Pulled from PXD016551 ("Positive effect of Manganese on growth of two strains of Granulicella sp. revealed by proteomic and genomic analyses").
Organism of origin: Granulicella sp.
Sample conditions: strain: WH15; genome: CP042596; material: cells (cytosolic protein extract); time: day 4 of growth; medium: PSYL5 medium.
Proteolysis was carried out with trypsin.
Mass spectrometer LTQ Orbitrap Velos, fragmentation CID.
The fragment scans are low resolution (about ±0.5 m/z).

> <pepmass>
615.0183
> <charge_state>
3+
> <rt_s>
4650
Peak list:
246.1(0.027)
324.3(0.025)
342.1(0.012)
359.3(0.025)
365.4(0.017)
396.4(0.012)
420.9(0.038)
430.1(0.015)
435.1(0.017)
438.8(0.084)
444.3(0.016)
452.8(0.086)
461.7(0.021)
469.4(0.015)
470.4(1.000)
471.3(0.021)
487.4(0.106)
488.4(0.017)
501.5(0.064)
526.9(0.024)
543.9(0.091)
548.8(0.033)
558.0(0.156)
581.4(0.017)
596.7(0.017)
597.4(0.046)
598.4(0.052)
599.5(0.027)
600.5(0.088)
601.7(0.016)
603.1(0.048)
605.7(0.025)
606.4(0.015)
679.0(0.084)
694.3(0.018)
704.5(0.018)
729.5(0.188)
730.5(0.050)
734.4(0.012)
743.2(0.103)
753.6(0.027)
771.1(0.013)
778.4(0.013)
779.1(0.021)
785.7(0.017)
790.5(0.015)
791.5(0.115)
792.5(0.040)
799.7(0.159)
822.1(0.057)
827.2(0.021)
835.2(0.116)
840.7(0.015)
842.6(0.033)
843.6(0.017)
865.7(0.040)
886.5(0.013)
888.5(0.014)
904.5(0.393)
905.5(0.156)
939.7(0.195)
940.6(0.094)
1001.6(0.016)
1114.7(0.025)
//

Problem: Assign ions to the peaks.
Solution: 246.1 (y2); 359.3 (y3); 487.4 (y4); 729.5 (y6); 842.6 (y7); 939.7 (y8); 470.4 (y8^2); 526.9 (y9^2); 822.1 (y14^2); 865.7 (y15^2); 791.5 (b7); 904.5 (b8); 452.8 (b8^2); 1001.6 (b9); 501.5 (b9^2); 1114.7 (b10); 558.0 (b10^2); 679.0 (b12^2); 743.2 (b13^2); 799.7 (b14^2); 835.2 (b15^2); 598.4 (y5-18); 488.4 (y4 M+1); 730.5 (y6 M+1); 792.5 (b7 M+1); 843.6 (y7 M+1); 905.5 (b8 M+1); 940.6 (y8 M+1)

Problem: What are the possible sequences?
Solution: ISSM(+15.99)KDLLPLLEQIAR - 99%

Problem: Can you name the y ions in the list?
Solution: y2, y3, y4, y6, y7, y8, y9, y14 and y15.

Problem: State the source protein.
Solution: Chaperonin GroEL (groEL, A0A7W8E5M3, Granulicella aggregans), residues 236 to 251; number of other genes with the same peptide: 1.

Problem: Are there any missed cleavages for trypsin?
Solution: Missed cleavage count: 1; located after K5.

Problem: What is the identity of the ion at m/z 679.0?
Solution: At m/z 679.0 the ion is b12^2, which denotes the first 12 residues (ISSMKDLLPLLE), charge 2+.